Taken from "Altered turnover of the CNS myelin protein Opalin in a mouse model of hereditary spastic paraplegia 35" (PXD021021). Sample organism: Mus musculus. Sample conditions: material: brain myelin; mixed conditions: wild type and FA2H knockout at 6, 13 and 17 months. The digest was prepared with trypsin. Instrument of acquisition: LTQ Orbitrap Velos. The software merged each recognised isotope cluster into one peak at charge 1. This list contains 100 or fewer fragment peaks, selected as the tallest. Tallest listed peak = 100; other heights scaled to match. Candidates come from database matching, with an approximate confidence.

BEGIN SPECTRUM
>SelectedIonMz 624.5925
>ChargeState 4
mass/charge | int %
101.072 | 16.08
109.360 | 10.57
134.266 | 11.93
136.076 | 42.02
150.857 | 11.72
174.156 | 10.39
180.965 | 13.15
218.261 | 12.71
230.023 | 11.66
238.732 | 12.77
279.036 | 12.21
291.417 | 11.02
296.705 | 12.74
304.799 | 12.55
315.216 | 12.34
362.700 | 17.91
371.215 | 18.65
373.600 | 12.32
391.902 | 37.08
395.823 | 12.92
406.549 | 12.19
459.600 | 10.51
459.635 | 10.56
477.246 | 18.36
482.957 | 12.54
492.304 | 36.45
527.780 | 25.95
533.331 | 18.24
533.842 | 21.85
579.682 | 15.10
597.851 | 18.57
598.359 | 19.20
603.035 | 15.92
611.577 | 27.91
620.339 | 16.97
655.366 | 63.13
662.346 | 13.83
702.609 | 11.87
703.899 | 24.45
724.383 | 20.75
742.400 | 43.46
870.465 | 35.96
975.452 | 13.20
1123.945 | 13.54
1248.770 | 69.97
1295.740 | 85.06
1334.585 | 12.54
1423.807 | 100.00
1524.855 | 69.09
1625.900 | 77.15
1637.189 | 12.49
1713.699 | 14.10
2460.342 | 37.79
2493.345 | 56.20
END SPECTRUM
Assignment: (tmt)-VYYSQTTQTESRPLVAPGIR
Assignment confidence: 90%
Also possible: nothing close
PTMs: a TMT 6/10/11-plex tag on the N-terminus
Monoisotopic mass: 2494.3383 Da
Precursor error: +1.0 ppm
Matched intensity: 49%
Bonds covered: 9 of 19
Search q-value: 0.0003
Protein match: ATP-sensitive inward rectifier potassium channel 10 (Kcnj10, Q9JM63)
Protein positions: 7-26
Taxon: Mus musculus
Measured neutral mass: 2494.341 Da
Peak assignments: 533.331 [y(10)++], 597.851 [y(11)++], 1295.740 [y(12)], 1423.807 [y(13)], 1524.855 [y(14)], 1625.900 [y(15)], 492.304 [b(2)], 655.366 [b(3)], 742.400 [b(4)], 870.465 [b(5)], 703.899 [y(13)-NH3++], 724.383 [b(4)-H2O], 620.339 [prec-NH3++++], 101.072 [Q immonium], 136.076 [Y immonium]